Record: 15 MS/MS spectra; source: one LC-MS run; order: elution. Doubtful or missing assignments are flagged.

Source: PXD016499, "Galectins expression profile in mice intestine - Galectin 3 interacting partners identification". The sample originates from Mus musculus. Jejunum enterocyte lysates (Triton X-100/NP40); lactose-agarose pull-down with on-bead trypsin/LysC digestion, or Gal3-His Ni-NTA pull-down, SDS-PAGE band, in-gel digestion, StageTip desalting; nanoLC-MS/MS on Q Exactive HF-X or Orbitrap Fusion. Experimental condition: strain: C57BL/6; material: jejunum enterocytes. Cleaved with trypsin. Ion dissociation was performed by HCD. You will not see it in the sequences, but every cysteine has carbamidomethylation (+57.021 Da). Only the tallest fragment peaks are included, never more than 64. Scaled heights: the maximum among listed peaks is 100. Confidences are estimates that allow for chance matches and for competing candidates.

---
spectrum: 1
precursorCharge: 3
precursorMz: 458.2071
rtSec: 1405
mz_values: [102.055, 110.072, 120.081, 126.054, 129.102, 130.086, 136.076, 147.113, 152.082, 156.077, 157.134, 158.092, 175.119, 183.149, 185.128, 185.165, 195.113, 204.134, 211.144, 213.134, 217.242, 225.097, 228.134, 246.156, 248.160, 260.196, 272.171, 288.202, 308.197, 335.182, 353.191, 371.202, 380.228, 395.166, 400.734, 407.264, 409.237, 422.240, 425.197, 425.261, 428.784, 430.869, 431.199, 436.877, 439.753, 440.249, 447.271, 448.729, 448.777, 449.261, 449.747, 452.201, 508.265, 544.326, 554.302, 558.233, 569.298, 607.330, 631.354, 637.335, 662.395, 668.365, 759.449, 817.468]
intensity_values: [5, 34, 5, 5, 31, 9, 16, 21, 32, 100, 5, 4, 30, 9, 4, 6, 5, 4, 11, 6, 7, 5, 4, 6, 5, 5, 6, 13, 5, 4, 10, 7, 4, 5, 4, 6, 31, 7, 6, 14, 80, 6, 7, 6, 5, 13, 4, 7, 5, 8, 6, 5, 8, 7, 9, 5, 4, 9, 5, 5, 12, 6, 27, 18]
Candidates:
1. [Acetyl]-HTNYNM[Oxidation]EHIR: likely, 70%
2. another sequence or form: unlikely, 30%
Assignments:
immonium H	110.072
a(1)	152.082
y(1)	175.119
immonium Y	136.076
y(3)	425.261
y(2)	288.202
y(4)	554.302
y(3)++	213.134
precursor-CH4SO+++	436.877
immonium E	102.055
precursor-H2O+++	452.201
b(3)	395.166
b(4)	558.233
y(1)-NH3	158.092

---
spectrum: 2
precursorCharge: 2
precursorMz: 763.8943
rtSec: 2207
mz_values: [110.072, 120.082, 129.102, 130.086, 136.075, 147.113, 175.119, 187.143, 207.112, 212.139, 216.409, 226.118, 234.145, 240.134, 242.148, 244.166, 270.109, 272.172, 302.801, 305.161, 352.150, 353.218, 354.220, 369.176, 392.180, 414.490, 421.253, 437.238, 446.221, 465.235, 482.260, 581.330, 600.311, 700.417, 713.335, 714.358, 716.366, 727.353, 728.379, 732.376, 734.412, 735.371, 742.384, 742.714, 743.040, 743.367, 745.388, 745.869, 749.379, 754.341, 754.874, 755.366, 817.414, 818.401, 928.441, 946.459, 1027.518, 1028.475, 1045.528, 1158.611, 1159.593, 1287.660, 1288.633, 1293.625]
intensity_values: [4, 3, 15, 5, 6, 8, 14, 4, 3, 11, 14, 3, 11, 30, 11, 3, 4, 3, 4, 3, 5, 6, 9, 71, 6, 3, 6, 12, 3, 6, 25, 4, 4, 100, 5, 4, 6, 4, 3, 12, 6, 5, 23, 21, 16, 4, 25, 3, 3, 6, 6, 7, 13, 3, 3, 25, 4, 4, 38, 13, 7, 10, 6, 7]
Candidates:
1. [Delta:H(2)C(2)]-VNEIVETNRPDSK: possible, 60%
2. another sequence or form: possible, 40%
Assignments:
b(3)	369.176
y(9)	1045.528
b(2)	240.134
y(8)	946.459
b(4)	482.260
y(1)-H2O	129.102
y(7)	817.414
y(10)	1158.611
a(2)	212.139
y(2)	234.145
y(11)	1287.660
y(1)	147.113
b(4)-NH3	465.235
y(6)	716.366
b(3)-NH3	352.150
y(1)-NH3	130.086
y(9)-H2O	1027.518
b(5)	581.330
y(4)	446.221
y(8)-H2O	928.441

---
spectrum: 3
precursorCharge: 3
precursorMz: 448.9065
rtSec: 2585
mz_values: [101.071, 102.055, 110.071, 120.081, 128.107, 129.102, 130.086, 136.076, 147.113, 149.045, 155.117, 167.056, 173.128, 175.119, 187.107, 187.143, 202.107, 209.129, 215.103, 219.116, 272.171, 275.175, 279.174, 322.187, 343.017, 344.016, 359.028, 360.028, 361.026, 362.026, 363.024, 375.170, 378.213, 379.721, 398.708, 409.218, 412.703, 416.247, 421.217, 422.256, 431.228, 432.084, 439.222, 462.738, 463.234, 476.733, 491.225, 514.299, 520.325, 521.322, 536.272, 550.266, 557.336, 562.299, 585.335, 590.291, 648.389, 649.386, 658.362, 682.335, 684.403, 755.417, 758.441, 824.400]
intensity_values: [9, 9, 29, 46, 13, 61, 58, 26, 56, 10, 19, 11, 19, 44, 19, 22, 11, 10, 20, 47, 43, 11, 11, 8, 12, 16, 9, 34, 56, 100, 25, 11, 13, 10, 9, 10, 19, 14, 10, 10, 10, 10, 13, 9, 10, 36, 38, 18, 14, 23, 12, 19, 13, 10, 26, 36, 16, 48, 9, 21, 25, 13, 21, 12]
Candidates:
1. [Acetyl]-RYEVPHQFVK: likely, 75%
2. another sequence or form: unlikely, 25%
Assignments:
y(1)-H2O	129.102
y(1)-NH3	130.086
y(1)	147.113
immonium F	120.081
b(3)	491.225
b(7)++	476.733
b(4)	590.291
immonium H	110.071
immonium Y	136.076
b(8)++	550.266
b(6)++	412.703
y(6)	755.417
y(6)++	378.213
b(6)	824.400
a(3)	463.234
a(4)	562.299
immonium E	102.055
immonium Q	101.071
y(5)	658.362

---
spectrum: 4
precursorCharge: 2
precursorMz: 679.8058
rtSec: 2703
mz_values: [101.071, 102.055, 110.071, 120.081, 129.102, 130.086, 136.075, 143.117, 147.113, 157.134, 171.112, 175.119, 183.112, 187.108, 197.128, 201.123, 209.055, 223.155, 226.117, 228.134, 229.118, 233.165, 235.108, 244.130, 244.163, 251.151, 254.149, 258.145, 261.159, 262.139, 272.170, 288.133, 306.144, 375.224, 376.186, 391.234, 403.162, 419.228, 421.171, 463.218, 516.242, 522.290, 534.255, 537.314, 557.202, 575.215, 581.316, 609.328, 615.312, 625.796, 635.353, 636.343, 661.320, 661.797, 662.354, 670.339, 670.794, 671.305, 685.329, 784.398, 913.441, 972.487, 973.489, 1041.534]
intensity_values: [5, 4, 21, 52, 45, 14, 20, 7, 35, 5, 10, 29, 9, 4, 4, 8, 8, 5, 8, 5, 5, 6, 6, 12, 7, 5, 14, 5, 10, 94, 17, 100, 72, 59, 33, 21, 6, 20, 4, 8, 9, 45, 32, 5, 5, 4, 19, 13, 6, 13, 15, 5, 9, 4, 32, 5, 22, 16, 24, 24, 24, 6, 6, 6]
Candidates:
1. [Acetyl]-CDKEVYFAER: possible, 55%
2. another sequence or form: possible, 45%
Assignments:
immonium F	120.081
y(1)	175.119
y(6)	784.398
y(5)	685.329
y(7)	913.441
precursor-H2O++	670.794
immonium Y	136.075
y(8)	1041.534
b(4)-H2O	557.202
b(4)	575.215
immonium E	102.055

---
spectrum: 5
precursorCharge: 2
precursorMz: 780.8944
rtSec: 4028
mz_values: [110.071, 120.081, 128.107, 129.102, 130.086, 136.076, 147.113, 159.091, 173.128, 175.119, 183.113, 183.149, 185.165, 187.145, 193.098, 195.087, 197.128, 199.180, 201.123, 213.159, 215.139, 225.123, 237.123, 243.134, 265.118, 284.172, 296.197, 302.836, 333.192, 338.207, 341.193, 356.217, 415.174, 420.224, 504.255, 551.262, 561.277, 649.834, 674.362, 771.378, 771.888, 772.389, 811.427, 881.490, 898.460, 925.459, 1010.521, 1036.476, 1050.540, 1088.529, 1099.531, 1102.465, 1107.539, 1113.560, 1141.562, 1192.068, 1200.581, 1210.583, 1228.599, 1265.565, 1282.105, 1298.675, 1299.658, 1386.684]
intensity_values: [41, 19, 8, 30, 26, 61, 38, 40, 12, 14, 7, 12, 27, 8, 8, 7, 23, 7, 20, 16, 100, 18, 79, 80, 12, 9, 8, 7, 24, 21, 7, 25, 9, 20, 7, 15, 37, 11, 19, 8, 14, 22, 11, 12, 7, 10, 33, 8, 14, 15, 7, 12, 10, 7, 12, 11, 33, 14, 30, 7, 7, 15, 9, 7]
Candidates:
1. [Acetyl]-RNVLAGEVEMSWK: likely, 65%
2. another sequence or form: unlikely, 35%
Assignments:
immonium W	159.091
y(1)	147.113
b(9)	1010.521
y(1)-H2O	129.102
b(11)	1228.599
y(1)-NH3	130.086
y(2)	333.192
precursor-NH3++	772.389
y(3)	420.224
y(4)	551.262
b(11)-H2O	1210.583
precursor-H2O++	771.888
b(8)	881.490
b(10)	1141.562
y(9)	1036.476

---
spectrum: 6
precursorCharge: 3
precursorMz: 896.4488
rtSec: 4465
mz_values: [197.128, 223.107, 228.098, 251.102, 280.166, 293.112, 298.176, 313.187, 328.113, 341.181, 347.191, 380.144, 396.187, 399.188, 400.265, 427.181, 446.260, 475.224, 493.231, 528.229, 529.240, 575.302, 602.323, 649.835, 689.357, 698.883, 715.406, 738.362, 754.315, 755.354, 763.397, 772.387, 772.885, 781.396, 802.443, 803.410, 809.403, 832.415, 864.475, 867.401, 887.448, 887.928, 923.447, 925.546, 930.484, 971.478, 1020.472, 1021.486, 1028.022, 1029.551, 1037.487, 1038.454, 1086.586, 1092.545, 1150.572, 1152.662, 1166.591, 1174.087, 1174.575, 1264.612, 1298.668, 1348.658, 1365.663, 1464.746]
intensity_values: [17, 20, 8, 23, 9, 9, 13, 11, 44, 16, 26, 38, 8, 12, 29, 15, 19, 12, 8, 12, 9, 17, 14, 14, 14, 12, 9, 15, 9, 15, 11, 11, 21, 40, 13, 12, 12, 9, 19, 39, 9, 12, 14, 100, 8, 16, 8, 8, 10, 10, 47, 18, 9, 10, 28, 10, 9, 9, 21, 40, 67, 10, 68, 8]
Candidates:
1. [Acetyl]-QGLYELSANNFELHVSQGNHFIK: possible, 40%
2. another sequence or form: possible, 60%
Assignments:
y(10)-NH3++	575.302
b(3)	341.181
y(17)++	971.478
a(3)	313.187
y(18)++	1028.022
y(19)++	1092.545
y(9)	1029.551
y(20)++	1174.087
y(10)	1166.591
y(8)	930.484
b(2)	228.098

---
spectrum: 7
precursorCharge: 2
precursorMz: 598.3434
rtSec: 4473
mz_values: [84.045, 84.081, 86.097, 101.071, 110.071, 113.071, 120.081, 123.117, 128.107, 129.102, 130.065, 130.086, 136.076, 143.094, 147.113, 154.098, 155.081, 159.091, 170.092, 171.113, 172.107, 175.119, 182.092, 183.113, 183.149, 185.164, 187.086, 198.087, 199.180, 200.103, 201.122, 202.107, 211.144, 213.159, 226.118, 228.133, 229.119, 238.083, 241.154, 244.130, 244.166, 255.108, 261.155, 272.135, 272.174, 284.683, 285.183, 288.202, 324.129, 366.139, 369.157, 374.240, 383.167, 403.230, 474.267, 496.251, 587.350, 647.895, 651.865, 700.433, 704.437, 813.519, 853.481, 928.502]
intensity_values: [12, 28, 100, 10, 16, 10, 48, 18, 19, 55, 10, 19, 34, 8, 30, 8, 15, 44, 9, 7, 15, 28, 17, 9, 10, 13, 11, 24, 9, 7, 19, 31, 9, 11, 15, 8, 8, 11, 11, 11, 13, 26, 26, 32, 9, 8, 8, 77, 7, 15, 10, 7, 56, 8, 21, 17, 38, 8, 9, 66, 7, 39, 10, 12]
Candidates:
1. [Delta:H(2)C(2)]-NGGQILIADLR: probable, 85%
2. another sequence or form: unlikely, 15%
Source protein: Protein SEC13 homolog (Sec13, Q9D1M0) | Position in protein: 44-54 | Species: Mus musculus
Assignments:
immonium L/I	86.097
y(2)	288.202
y(6)	700.433
b(4)	383.167
y(7)	813.519
y(5)	587.350
y(1)	175.119
b(3)	255.108
b(2)	198.087
y(4)	474.267
internal DL-CO	201.122
b(5)	496.251
b(4)-NH3	366.139
immonium Q-NH3	84.045
b(3)-NH3	238.083
immonium Q	101.071
a(1)	113.071
a(2)	170.092
y(3)	403.230
internal DL	229.119

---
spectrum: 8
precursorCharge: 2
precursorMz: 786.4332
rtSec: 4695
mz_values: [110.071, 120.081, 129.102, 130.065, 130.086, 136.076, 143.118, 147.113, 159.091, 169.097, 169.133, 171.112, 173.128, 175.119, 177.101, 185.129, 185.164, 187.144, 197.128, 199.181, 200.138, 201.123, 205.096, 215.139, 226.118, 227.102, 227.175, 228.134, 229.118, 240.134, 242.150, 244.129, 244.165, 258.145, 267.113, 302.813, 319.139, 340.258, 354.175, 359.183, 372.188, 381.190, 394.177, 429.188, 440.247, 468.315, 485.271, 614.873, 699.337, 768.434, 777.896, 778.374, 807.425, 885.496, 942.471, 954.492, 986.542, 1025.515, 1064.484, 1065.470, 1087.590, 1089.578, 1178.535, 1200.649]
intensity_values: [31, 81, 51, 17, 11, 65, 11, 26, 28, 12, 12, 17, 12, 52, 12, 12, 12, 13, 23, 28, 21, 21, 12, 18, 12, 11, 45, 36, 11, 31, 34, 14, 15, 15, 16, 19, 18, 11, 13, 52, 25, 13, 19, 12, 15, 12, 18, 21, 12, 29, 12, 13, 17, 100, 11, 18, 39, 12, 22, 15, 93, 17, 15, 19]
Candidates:
1. GSLNITTP[Oxidation]GIQIWR: unlikely, 25%
2. GSLNITTPGIQIW[Oxidation]R: unlikely, 10%
3. another sequence or form: likely, 65%
Assignments (best match):
y(7)	885.496
y(9)	1087.590
y(1)	175.119
y(8)	986.542
b(3)-H2O	240.134
immonium W	159.091
b(4)	372.188
b(5)	485.271
b(3)	258.145
b(4)-H2O	354.175

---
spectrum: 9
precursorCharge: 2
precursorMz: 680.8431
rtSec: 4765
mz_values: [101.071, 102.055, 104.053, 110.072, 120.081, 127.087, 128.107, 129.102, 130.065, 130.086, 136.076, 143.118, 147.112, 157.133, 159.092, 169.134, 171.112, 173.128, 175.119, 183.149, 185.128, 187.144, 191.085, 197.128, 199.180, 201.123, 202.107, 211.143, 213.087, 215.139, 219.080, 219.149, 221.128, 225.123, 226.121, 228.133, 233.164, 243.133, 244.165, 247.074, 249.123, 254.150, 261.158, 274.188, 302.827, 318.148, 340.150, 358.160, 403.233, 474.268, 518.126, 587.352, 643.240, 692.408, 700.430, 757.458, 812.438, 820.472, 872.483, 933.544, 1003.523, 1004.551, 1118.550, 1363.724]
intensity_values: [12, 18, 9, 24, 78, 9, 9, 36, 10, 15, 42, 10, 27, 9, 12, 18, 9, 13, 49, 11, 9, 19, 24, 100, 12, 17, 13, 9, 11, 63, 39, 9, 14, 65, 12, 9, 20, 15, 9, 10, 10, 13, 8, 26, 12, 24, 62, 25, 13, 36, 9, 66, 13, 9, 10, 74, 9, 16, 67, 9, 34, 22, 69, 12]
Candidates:
1. [Acetyl]-SLDMDGIIAEVR: likely, 80%
2. another sequence or form: unlikely, 20%
Assignments:
y(7)	757.458
y(10)	1118.550
y(8)	872.483
y(5)	587.352
b(2)-H2O	225.123
a(2)	215.139
b(3)-H2O	340.150
y(1)	175.119
internal DM-CO	219.080
y(4)	474.268
y(9)	1003.523
y(2)	274.188
b(3)	358.160
a(1)	102.055
b(2)	243.133
y(3)	403.233
b(6)-H2O	643.240
internal GI-CO	143.118
y(6)	700.430
internal DM	247.074
immonium M	104.053
internal GI	171.112
internal IA-CO	157.133
internal IA	185.128

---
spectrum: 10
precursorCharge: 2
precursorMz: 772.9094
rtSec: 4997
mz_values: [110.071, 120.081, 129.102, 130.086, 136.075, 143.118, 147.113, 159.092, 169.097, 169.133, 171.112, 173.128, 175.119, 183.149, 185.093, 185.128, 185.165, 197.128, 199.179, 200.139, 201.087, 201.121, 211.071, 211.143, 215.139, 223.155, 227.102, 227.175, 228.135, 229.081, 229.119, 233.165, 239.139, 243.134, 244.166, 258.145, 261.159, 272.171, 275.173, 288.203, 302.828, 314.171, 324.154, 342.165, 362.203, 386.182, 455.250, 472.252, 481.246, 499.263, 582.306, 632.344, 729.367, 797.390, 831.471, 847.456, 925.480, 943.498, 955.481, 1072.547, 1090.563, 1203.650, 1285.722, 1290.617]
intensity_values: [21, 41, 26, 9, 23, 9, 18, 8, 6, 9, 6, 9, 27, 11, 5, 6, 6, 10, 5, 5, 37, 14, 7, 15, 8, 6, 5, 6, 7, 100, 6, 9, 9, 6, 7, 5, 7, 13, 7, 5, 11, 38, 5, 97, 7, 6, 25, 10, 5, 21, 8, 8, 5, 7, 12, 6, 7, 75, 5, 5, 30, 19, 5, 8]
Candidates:
1. [Acetyl]-DAILFPSFIHSQK: possible, 40%
2. [Acetyl]-DALLFPSFIHSQK: possible, 40%
3. another sequence or form: unlikely, 20%
Assignments (best match):
b(2)	229.081
b(3)	342.165
y(8)	943.498
immonium F	120.081
a(3)	314.171
a(2)	201.087
y(9)	1090.563
y(1)-H2O	129.102
b(4)	455.250
immonium H	110.071
y(4)	499.263
y(10)	1203.650
y(1)	147.113
y(8)++	472.252
internal LF-CO	233.165
y(1)-NH3	130.086
internal PSFIH	582.306
y(2)	275.173
y(3)	362.203
b(2)-H2O	211.071
y(8)-H2O	925.480
internal LF	261.159
internal AI	185.128
internal IL	227.175
y(2)-NH3	258.145
y(4)-H2O	481.246
internal IL-CO	199.179
internal PS	185.093
b(3)-H2O	324.154
y(9)-H2O	1072.547

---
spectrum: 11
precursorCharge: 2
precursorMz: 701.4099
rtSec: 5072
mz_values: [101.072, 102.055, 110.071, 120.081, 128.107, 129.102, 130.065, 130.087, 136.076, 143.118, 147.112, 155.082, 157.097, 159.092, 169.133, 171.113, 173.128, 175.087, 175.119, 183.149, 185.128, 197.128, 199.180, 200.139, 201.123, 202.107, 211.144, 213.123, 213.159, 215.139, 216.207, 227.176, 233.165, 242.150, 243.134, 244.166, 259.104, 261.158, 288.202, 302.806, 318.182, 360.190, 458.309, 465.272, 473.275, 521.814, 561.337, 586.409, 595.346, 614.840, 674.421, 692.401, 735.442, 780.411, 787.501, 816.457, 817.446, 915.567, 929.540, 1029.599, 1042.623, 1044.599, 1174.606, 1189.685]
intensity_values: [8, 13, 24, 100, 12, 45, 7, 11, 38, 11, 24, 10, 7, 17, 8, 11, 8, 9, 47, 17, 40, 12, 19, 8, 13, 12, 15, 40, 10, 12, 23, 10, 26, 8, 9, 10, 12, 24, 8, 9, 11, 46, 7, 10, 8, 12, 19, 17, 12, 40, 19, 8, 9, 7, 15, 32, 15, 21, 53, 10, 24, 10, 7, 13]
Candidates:
1. [Acetyl]-GLFIIDDKGILR: likely, 80%
2. another sequence or form: unlikely, 20%
Assignments:
immonium F	120.081
y(8)	929.540
y(1)	175.119
b(3)	360.190
b(2)	213.123
a(2)	185.128
y(7)	816.457
internal LF-CO	233.165
y(9)	1042.623
internal LF	261.158
internal II-CO	199.180
y(5)	586.409
y(10)	1189.685
y(10)++	595.346
y(9)++	521.814
internal GI	171.113
internal GI-CO	143.118
y(8)++	465.272
internal II	227.176
precursor-H2O++	692.401
y(2)	288.202
b(4)	473.275
y(4)	458.309

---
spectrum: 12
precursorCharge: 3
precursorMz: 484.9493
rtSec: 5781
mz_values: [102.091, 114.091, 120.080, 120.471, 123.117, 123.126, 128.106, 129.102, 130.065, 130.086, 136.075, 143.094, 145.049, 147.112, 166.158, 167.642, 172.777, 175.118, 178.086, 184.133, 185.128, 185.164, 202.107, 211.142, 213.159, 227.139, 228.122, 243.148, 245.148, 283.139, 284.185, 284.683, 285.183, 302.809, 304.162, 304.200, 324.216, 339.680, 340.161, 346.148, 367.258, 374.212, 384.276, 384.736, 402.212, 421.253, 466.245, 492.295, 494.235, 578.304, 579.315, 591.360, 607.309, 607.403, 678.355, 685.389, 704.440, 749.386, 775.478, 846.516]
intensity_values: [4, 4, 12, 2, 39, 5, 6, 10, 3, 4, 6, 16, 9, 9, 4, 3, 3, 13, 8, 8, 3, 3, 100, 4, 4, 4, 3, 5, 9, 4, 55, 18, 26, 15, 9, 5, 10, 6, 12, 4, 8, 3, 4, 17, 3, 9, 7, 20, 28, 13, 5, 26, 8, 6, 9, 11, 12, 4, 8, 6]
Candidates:
1. [Delta:H(2)C(2)]-AGAGGPGLAALVAFVR: likely, 80%
2. another sequence or form: unlikely, 20%
Assignments:
b(7)	494.235
y(5)	591.360
y(4)	492.295
y(1)	175.118
y(6)	704.440
b(5)	340.161
immonium F	120.080
y(3)	421.253
b(9)	678.355
b(8)	607.309
y(7)	775.478
y(8)	846.516
b(4)	283.139
b(10)	749.386

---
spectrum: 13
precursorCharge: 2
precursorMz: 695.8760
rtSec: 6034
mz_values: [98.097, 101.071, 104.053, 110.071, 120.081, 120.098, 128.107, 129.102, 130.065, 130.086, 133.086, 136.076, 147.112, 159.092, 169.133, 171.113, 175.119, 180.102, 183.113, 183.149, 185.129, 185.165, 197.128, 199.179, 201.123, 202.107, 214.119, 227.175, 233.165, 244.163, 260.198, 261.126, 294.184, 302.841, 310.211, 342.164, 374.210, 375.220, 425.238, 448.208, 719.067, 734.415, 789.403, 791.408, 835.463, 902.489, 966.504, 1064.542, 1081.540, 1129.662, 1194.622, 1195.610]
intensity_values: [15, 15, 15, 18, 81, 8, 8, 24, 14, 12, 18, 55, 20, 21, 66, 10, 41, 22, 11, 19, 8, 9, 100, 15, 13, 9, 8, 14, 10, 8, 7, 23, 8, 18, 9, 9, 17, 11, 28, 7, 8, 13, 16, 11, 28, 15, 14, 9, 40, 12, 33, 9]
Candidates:
1. [Delta:H(2)C(2)]-VALDMTTLTIMR: likely, 80%
2. another sequence or form: unlikely, 20%
Assignments:
b(2)	197.128
a(2)	169.133
y(1)	175.119
y(9)	1081.540
y(10)	1194.622
b(4)	425.238
y(7)	835.463
a(1)	98.097
immonium M	104.053
y(8)	966.504
y(6)	734.415
b(3)	310.211

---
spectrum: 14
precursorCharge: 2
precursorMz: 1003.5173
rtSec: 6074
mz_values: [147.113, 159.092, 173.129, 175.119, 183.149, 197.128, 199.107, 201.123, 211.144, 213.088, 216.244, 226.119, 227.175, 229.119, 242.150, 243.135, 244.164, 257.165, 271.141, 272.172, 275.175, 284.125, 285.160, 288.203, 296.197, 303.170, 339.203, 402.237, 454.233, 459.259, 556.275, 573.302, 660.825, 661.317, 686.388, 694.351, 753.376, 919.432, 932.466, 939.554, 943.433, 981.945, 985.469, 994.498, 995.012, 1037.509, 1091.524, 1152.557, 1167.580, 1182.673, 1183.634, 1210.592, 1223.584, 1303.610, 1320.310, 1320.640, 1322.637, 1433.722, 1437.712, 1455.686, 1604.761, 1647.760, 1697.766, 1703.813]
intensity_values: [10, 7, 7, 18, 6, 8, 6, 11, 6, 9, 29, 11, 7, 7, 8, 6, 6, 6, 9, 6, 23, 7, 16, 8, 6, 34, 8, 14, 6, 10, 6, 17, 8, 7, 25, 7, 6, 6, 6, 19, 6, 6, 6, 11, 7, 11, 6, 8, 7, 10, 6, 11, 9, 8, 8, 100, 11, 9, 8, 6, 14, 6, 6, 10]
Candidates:
1. [Acetyl]-LFVGNLPADITEDEFKR: probable, 85%
2. another sequence or form: unlikely, 15%
Source protein: Splicing factor, proline- and glutamine-rich (Sfpq, Q8VIJ6) | Position in protein: 291-307 | Species: Mus musculus
Assignments:
y(11)	1320.640
b(2)	303.170
b(6)	686.388
a(2)	275.175
y(1)	175.119
b(5)	573.302
b(2)-H2O	285.160
b(3)	402.237
internal DI-CO	201.123
b(15)	1703.813
b(4)	459.259
internal VGN	271.141
y(12)	1433.722
y(10)	1223.584
y(11)++	660.825
y(9)	1152.557
y(11)-NH3	1303.610
internal PAD	284.125
y(5)	694.351
internal DI	229.119
b(5)-NH3	556.275
b(11)	1183.634
internal LP	211.144
internal LP-CO	183.149

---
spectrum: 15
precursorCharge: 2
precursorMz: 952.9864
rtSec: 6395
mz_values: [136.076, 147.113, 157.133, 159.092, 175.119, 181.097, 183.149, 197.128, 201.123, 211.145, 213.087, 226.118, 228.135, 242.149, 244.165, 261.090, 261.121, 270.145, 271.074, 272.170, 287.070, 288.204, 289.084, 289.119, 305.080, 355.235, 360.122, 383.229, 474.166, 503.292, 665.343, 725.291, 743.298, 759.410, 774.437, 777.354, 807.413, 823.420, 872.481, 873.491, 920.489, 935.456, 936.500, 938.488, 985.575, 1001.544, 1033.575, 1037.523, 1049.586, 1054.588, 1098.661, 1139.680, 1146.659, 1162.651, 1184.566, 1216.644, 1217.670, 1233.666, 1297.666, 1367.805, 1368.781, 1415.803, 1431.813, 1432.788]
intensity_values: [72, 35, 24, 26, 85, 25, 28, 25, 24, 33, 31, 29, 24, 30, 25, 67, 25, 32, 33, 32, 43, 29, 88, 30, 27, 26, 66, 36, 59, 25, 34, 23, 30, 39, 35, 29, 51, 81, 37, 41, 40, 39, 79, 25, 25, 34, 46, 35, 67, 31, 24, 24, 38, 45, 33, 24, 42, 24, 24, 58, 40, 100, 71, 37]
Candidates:
1. [Acetyl]-DMANPTALLLSAVM[Oxidation]MLR: possible, 55%
2. [Acetyl]-DMANPTALLLSAVMM[Oxidation]LR: unlikely, 35%
Source protein: Isocitrate dehydrogenase [NAD] subunit alpha, mitochondrial (Idh3a, Q9D6R2) | Position in protein: 300-316 | Species: Mus musculus
Assignments (best match):
b(2)	289.084
y(1)	175.119
y(7)	823.420
y(8)	936.500
y(13)	1431.813
y(9)	1049.586
a(2)	261.090
b(3)	360.122
b(4)	474.166
y(13)-CH4SO	1367.805
y(10)	1162.651
internal PTAL	383.229
y(5)	665.343
b(2)-H2O	271.074
internal PTA	270.145
b(7)	743.298
y(2)	288.204
b(7)-H2O	725.291